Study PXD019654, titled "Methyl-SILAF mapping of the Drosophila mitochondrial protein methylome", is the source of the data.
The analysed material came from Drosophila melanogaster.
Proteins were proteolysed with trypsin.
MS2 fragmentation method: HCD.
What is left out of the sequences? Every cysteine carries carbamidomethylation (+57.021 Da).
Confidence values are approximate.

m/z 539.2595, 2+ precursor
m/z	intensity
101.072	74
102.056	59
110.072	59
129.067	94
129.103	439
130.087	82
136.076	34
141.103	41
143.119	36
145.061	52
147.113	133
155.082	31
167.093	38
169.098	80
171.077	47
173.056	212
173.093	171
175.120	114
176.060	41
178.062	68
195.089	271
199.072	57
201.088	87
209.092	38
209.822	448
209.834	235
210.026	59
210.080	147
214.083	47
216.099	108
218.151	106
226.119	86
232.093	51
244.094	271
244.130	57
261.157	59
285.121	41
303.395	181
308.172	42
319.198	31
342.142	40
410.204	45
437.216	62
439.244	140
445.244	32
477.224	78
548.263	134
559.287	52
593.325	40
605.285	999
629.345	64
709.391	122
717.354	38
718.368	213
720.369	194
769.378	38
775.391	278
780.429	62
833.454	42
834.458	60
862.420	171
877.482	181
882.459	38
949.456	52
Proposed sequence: GASSGIGAACAR [99%]
Chemical formula: C41H72N16O16S | Calculated monoisotopic mass: 1076.5033 Da | Share of listed intensity explained: 33% | Cleavages seen: 8 of 11 | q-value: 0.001 | Observed mass: 1076.504 Da
Peak annotations: 101.072: a2 | 129.067: b2 | 175.120: y1 | 214.083: int SSG-H2O | 216.099: b3 | 232.093: int SSG | 285.121: b4-H2O | 342.142: b5-H2O | 477.224: y4 | 548.263: y5 | 605.285: y6 | 718.368: y7 | 775.391: y8 | 862.420: y9 | 949.456: y10